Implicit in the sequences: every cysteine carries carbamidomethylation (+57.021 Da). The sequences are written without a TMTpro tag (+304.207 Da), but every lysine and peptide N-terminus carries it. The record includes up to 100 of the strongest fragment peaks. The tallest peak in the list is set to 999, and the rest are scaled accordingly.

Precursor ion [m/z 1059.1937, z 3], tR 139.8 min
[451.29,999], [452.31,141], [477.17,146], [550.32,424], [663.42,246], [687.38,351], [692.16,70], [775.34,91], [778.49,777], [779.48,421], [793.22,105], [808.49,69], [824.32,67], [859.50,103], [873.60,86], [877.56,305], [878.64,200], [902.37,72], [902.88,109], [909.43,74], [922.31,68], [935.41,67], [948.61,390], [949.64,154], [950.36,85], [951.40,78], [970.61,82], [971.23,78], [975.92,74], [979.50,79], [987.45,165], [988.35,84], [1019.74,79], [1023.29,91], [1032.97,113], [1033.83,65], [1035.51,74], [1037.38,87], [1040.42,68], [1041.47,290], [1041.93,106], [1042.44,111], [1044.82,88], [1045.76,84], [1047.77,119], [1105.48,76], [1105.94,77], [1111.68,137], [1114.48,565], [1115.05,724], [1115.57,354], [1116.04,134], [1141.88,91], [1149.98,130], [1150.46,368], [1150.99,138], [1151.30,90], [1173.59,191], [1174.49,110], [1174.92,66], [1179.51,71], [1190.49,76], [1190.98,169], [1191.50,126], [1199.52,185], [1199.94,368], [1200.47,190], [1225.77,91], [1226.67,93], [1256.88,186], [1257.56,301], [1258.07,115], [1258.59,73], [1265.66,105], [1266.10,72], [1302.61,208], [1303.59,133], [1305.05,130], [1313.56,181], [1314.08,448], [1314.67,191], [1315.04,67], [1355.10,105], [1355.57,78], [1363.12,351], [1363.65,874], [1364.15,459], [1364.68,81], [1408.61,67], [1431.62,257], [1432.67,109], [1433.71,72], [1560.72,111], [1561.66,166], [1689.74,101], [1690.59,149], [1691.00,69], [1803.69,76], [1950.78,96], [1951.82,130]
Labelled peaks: y1 451.29 | y4 778.49 | b17²⁺ 1114.48 | b21²⁺ 1314.08 | y2 550.32 | y4 13C 779.48 | y6 948.61 | b19²⁺ 1199.94 | b18²⁺ 1150.46 | b4 687.38 | b22²⁺ 1363.12 | y5 877.56 | b10 1431.62 | y3 663.42 | b9 1302.61 | y5 13C 878.64 | b8 1173.59 | b7 987.45 | y6 13C 949.64 | b2 477.17 | y1 13C 452.31 | y7 1111.68 | b9 13C 1303.59 | b15 13C 1951.82 | b16²⁺ 1032.97 | b11 1560.72 | b8 13C 1174.49 | b10 13C 1432.67 | b14²⁺ 902.88 | b6 or y5-H2O 859.50 | b12 1689.74 | b15 1950.78 | y8 1225.77 | b7 13C 988.35 | b17-H2O²⁺ 1105.48 | b14 1803.69 | b19-H2O²⁺ 1190.49 | b15²⁺ 975.92 | y12²⁺ 808.49
Putative peptide: GDPIGDQWEEEEGGFNYAVDLVK
P(correct): 0.99
Alternative assignments: nothing close
Mods: only the fixed ones; Formula: C130[13C]14H213N29[15N]4O47; Error: -1.6 ppm; Share of listed intensity explained: 52%; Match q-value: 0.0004; Protein's organism: Homo sapiens

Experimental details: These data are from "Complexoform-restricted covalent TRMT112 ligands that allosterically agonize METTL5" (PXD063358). The specimen is from Homo sapiens. Sample details: strain: Ramos; material: cells; extract: streptavidin enrichment of probe-labelled proteins (protein-directed ABPP); method: TMT multiplex, MS3, Orbitrap; multiplexed conditions: DMSO or competitors FWG-1A, FWG-1B, FWG-2A, FWG-2B (50 µM, 3 h) followed by alkyne probes FWG-3A, FWG-3B, FWG-4A, FWG-4B (10 µM, 1 h); fraction: 05. The peptides result from digestion with trypsin. For these spectra the fragmentation method was CID. Fragment tolerance: 0.5 m/z.